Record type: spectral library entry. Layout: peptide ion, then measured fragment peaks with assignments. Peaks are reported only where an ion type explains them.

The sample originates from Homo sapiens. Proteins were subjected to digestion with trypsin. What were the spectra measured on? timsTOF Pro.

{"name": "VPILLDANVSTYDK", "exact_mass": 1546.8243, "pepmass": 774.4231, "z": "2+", "mz": [1125.539, 725.386, 1012.460, 1238.624, 724.887, 423.299, 324.229, 765.900, 826.400, 613.287, 1351.704, 536.386, 310.214, 395.305, 897.430, 437.314, 712.357, 425.201, 552.340, 651.416, 722.446, 301.117, 935.553, 623.381, 995.437, 262.143], "I": [1000, 841, 834, 781, 620, 519, 308, 301, 280, 265, 240, 207, 174, 168, 135, 132, 125, 111, 104, 102, 99, 97, 94, 93, 59, 58], "label": ["y10+", "y13++ isotope", "y9+", "y11+", "y13++", "b4+", "int PIL", "prec-NH3++", "y7+", "y5+", "y12+", "b5+", "b3+", "a4+", "y8+", "int PILL", "y6+", "y3+", "int PILLD", "b6+", "b7+", "int DAN", "b9+", "int PILLDA", "y9-NH3+", "y2+"]}
Estimated probability: 0.99

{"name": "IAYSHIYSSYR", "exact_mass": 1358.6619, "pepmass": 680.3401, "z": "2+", "mz": [675.311, 788.396, 624.299, 623.800, 1012.486, 463.231, 544.291, 506.749, 512.249, 588.275, 925.451, 572.282, 1175.549, 685.373, 388.166, 435.227, 1246.575, 554.275, 501.250, 414.213], "I": [1000, 859, 560, 529, 489, 395, 389, 373, 318, 311, 292, 238, 226, 171, 126, 115, 111, 105, 93, 67], "label": ["y5+", "y6+", "y10++ isotope", "y10++", "y8+", "y7++", "a5+", "y8++", "y4+", "y9++", "y7+", "b5+", "y9+", "b6+", "int YSH", "b4+", "y10+", "b5-H2O+", "int YSHI", "int HIY"]}
Estimated probability: 0.99

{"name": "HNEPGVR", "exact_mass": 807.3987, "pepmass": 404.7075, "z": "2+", "mz": [671.347, 428.262, 411.238, 557.306, 363.144, 654.318, 539.296, 364.127, 252.108, 535.231, 314.187, 331.210, 396.194, 257.165, 381.145], "I": [1000, 667, 263, 259, 187, 172, 117, 90, 82, 75, 72, 55, 53, 35, 31], "label": ["y6+", "y4+", "y4-NH3+", "y5+", "b3-H2O+", "y6-NH3+", "y5-H2O+", "b3-NH3+", "b2+", "b5+", "y3-NH3+", "y3+", "prec-NH3++", "y2-NH3+", "b3+"]}
Estimated probability: 0.98